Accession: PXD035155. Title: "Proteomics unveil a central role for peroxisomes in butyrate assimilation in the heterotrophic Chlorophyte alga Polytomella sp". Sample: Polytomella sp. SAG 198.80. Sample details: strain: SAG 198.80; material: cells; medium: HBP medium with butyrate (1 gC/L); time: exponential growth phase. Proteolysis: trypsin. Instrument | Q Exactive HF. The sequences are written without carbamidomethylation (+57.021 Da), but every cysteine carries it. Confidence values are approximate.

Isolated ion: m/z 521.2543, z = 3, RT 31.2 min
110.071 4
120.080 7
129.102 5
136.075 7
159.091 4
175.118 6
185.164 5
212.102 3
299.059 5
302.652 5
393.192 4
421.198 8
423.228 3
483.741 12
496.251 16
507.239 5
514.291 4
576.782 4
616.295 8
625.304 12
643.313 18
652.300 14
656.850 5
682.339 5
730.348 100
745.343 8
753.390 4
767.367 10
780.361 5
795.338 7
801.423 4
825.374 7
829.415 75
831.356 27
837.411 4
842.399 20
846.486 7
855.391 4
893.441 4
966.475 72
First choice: TPNPWHVSFSYAR
Probability correct: 99%
Modifications: none | Molecular formula: C73H100N20O19 | Intensity explained: 68% | Neutral mass: 1560.741 Da
Labelled peaks: 175.118 [y1]; 496.251 [y4]; 643.313 [y5]; 730.348 [y6]; 829.415 [y7]; 966.475 [y8]; 483.741 [y8 2+]; 576.782 [y9 2+]; 625.304 [y10 2+]; 616.295 [y10-H2O 2+]; 212.102 [internal PN]; 421.198 [internal PWH]; 110.071 [Imm-H]; 120.080 [Imm-F]; 136.075 [Imm-Y]; 159.091 [Imm-W]